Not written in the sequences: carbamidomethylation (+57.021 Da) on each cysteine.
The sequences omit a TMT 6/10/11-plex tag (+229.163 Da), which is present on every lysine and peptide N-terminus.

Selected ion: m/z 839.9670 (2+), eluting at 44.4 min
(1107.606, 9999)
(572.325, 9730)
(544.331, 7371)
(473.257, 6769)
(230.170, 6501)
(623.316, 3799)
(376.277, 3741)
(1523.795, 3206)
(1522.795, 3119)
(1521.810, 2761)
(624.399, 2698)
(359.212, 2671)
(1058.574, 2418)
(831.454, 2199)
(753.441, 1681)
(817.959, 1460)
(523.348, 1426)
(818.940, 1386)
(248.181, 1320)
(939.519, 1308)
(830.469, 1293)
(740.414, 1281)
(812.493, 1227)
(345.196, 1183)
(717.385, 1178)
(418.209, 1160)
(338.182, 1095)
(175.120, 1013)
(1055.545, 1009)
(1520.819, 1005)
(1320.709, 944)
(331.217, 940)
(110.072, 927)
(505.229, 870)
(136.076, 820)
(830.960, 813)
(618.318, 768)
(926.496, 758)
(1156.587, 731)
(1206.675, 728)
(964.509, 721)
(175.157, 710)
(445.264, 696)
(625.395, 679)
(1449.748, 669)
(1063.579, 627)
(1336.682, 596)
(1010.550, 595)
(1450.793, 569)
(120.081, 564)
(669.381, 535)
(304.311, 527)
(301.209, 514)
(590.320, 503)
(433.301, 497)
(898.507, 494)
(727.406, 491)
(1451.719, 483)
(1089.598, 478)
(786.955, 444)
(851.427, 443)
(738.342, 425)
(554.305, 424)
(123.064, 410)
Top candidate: ENVPAWETFK (99%)
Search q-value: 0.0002; Source protein: RNA helicase aquarius (Aqr, A6HP79); Residues: 104-113; Organism: Rattus norvegicus; Neutral mass: 1677.919 Da; Order taken from the database: none
Fragment assignments: 376.277 (y1); 523.348 (y2); 624.399 (y3); 753.441 (y4); 939.519 (y5); 1010.550 (y6); 1107.606 (y7); 554.305 (y7++); 1206.675 (y8); 1320.709 (y9); 359.212 (b1); 473.257 (b2); 572.325 (b3); 669.381 (b4); 740.414 (b5); 926.496 (b6); 1055.545 (b7); 1156.587 (b8); 1089.598 (y7-H2O); 331.217 (a1); 445.264 (a2); 544.331 (a3); 898.507 (a6); 830.960 (p-H2O++); 831.454 (p-NH3++); 120.081 (immonium F); 230.170 (whole tag)

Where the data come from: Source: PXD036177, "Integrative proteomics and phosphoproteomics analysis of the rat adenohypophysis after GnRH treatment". The sample is from Rattus norvegicus. Conditions of this sample: material: adenohypophysis; multiplexed conditions: negative control and GnRH (gonadorelin) treated. The proteins had been digested by trypsin. Note that the data were acquired on Q Exactive HF with HCD fragmentation.